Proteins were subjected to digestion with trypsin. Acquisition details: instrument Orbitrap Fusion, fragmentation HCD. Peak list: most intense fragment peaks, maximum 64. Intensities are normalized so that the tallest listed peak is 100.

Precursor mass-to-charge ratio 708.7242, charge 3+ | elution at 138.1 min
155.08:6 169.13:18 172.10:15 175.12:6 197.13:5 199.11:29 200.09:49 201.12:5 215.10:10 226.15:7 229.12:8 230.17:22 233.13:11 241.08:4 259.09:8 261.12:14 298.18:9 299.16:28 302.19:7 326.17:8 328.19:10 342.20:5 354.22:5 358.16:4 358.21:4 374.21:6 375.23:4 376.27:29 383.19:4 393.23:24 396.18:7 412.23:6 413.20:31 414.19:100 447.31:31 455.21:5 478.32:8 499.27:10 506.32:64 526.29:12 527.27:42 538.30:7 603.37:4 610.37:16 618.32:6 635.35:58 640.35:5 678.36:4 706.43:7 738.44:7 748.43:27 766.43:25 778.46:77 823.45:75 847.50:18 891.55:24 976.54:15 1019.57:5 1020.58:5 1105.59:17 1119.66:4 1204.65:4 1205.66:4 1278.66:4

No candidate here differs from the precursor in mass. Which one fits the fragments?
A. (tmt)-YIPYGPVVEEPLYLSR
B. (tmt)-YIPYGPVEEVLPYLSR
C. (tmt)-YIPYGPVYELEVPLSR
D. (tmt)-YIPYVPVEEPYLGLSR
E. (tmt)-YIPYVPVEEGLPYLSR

B, peptide (tmt)-YIPYGPVEEVLPYLSR. A count of matched b and y ions gives 12 for A, 15 for B, 10 for C, 6 for D and 9 for E.

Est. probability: 99%
Fragment ions: y1 = 175.12; tag ion = 230.17; int(PVE) = 326.17; int(EVL) = 342.20; int(VEE) = 358.16; y3-NH3 = 358.21; int(IPY) = 374.21; y3 = 375.23; int(GPVE) = 383.19; b1 = 393.23; int(PVEE) = 455.21; a2 = 478.32; b2 = 506.32; y4 = 538.30; b3 = 603.37; y5-NH3 = 618.32; y5 = 635.35; a4 = 738.44; y6 = 748.43; b4 = 766.43; b5 = 823.45; y7 = 847.50; y8 = 976.54; b7 = 1019.57; b7 isotope = 1020.58; y9 = 1105.59; y10 = 1204.65; y10 isotope = 1205.66